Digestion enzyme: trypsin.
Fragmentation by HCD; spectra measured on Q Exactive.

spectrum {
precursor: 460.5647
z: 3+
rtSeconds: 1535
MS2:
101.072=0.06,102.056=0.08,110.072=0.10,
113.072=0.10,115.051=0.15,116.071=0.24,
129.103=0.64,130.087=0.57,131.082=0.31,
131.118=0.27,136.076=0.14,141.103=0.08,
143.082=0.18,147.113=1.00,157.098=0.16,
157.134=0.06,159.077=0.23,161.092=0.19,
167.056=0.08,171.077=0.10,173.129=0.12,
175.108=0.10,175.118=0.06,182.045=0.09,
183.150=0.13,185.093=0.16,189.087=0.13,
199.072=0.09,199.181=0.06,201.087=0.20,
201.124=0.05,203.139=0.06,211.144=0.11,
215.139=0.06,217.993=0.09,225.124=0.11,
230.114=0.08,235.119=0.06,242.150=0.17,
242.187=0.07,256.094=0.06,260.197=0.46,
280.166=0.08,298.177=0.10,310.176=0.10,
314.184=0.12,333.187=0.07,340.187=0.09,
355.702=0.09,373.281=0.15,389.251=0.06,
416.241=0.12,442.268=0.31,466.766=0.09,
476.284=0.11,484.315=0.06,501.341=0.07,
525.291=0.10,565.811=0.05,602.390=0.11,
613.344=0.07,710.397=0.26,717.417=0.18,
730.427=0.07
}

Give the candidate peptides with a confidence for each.
#1 ASDM[Oxidation]K[GG]DTQLLK	confident, 99%

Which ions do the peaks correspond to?
101.072 → imm(Q)
129.103 → y1-H2O+
130.087 → y1-NH3+
131.082 → a2+
147.113 → y1+
159.077 → b2+
242.187 → y2-H2O+
256.094 → b3-H2O+
260.197 → y2+
373.281 → y3+
484.315 → y4-NH3+
501.341 → y4+
602.390 → y5+
717.417 → y6+

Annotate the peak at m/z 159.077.
The ion observed at m/z 159.077 is b2+. It represents the first 2 residues (AS), charge 1+.

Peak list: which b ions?
b2.

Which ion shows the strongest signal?
m/z 147.113 corresponds to y1+, i.e. the last residue (K), charge 1+.